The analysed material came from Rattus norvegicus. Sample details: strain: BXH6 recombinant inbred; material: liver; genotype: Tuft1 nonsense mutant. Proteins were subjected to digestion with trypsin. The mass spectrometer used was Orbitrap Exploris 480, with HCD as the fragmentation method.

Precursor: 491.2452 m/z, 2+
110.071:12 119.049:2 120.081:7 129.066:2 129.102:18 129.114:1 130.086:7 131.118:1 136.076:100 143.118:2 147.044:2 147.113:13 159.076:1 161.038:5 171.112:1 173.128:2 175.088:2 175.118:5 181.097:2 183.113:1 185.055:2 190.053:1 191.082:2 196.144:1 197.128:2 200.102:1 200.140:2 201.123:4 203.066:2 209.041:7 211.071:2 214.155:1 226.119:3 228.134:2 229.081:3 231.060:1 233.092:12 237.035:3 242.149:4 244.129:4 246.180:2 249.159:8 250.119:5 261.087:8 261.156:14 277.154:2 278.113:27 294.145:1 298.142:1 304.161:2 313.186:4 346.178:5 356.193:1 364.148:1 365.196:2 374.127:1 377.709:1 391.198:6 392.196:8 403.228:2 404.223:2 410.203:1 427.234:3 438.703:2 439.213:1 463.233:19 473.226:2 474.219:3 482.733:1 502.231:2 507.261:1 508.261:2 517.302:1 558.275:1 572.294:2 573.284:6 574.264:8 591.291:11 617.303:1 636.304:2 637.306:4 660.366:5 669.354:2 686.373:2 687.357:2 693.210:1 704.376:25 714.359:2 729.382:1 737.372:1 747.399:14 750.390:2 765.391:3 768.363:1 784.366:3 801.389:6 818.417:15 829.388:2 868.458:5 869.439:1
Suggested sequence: YNLQAMNK 0.99
Chemical formula: C42H68N12O13S | Calculated mass: 980.4750 Da | Precursor error: +0.9 ppm | Matched intensity: 60% | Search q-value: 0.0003 | Protein: Myb-binding protein 1A (Mybbp1a, O35821)
Interpreted peaks: 129.102 = y1-H2O, 130.086 = y1-NH3, 136.076 = immonium Y, 147.113 = y1, 200.102 = int. QA, 200.140 = int. NL-CO, 214.155 = int. LQ-CO, 228.134 = int. NL, 242.149 = int. LQ, 244.129 = y2-NH3, 250.119 = a2, 261.087 = b2-NH3, 261.156 = y2, 278.113 = b2, 313.186 = int. LQA, 356.193 = int. NLQ, 391.198 = b3, 392.196 = y3, 463.233 = y4, 482.733 = precursor-NH3²⁺, 502.231 = b4-NH3, 574.264 = y5-NH3, 591.291 = y5, 704.376 = y6, 801.389 = y7-NH3, 818.417 = y7